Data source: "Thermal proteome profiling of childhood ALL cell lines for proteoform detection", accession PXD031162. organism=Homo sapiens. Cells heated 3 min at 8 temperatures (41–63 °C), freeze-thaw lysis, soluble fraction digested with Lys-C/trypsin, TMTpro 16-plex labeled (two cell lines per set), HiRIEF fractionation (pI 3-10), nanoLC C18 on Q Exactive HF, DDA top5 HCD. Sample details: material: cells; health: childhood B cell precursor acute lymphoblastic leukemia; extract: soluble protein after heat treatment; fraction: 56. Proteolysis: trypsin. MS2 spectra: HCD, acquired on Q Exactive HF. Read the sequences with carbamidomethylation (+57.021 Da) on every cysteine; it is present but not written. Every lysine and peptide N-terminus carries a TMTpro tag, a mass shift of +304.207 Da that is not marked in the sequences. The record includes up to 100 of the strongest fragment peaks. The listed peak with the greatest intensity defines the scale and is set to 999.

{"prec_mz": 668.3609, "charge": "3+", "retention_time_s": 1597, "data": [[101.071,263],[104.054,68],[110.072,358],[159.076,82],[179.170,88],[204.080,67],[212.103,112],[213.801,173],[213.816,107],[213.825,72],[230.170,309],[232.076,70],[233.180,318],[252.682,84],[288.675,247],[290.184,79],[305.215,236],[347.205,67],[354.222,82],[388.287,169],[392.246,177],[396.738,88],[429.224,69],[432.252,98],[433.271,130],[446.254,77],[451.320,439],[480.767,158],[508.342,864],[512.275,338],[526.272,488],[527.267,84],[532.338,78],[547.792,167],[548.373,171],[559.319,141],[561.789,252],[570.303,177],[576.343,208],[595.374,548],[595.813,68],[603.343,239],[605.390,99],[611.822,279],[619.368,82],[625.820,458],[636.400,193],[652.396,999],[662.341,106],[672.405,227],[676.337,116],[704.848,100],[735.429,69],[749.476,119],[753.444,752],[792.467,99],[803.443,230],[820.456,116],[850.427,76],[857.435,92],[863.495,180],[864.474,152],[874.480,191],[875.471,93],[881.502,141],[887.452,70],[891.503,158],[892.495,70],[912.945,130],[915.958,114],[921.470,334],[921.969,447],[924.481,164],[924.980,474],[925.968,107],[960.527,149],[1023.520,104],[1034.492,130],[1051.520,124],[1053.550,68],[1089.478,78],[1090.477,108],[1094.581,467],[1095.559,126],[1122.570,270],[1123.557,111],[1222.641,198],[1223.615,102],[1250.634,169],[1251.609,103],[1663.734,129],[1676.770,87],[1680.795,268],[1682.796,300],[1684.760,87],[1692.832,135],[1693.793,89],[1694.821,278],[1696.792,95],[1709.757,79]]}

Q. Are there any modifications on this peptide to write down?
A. Modifications to report: none.

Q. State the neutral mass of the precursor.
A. In daltons, 2002.061, from (m/z − 1.00728) × 3.

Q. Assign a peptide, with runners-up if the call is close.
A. RDLMACAQTGSGK (0.99)

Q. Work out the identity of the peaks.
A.
451.320: y(1)
508.342: y(2)
595.374: y(3)
652.396: y(4)
753.444: y(5)
881.502: y(6)
576.343: b(2)
288.675: b(2) 2+
891.503: b(5)
446.254: b(5) 2+
526.272: b(6) 2+
1122.570: b(7)
561.789: b(7) 2+
1250.634: b(8)
625.820: b(8) 2+
676.337: b(9) 2+
704.848: b(10) 2+
735.429: y(5)-H2O
863.495: y(6)-H2O
864.474: y(6)-NH3
432.252: y(6)-H2O 2+
559.319: b(2)-NH3
672.405: b(3)-NH3
803.443: b(4)-NH3
874.480: b(5)-NH3
1094.581: a(7)
1222.641: a(8)
159.076: internal-TG
204.080: internal-AC-CO
232.076: internal-AC
101.071: imm(Q)
104.054: imm(M)
305.215: whole tag

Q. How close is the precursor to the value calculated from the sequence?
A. The calculated value is m/z 668.3601, and the resulting error is +1.2 ppm.